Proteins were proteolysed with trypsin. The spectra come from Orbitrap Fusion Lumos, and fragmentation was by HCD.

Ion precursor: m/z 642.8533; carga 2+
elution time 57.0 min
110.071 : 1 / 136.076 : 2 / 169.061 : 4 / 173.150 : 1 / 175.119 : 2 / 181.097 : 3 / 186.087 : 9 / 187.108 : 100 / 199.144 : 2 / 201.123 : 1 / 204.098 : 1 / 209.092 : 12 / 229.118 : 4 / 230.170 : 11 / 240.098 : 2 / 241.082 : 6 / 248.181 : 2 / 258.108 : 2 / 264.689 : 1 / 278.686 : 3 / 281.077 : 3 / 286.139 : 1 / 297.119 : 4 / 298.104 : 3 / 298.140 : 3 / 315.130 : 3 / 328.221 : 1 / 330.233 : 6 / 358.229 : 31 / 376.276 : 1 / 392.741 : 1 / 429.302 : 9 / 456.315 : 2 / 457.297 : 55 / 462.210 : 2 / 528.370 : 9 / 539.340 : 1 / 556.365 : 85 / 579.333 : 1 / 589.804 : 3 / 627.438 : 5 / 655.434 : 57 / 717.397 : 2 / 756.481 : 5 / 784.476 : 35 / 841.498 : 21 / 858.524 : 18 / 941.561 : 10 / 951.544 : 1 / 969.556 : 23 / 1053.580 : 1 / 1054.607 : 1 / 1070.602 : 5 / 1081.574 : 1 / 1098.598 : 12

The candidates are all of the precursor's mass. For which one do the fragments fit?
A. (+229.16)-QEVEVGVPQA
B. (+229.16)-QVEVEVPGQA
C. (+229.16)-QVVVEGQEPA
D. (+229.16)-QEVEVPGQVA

Choice C ((+229.16)-QVVVEGQEPA). Per candidate, the matched b and y ions number 1 for A, 2 for B, 9 for C and 1 for D.

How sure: very strong
Explained peaks:
187.108: y2
556.365: b3
655.434: b4
457.297: b2
784.476: b5
358.229: b1
969.556: b7
841.498: b6
1098.598: b8
230.170: intact tag
941.561: a7
186.087: int GQ
528.370: a3
429.302: a2
330.233: a1
627.438: a4
1070.602: a8
756.481: a5
297.119: int EGQ-H2O
229.118: int VE
298.140: y3-H2O
315.130: int EGQ
258.108: int QE
240.098: int QE-H2O
199.144: int VV
201.123: int VE-CO
286.139: int VEG
1081.574: b8-NH3
951.544: b7-H2O
539.340: b3-NH3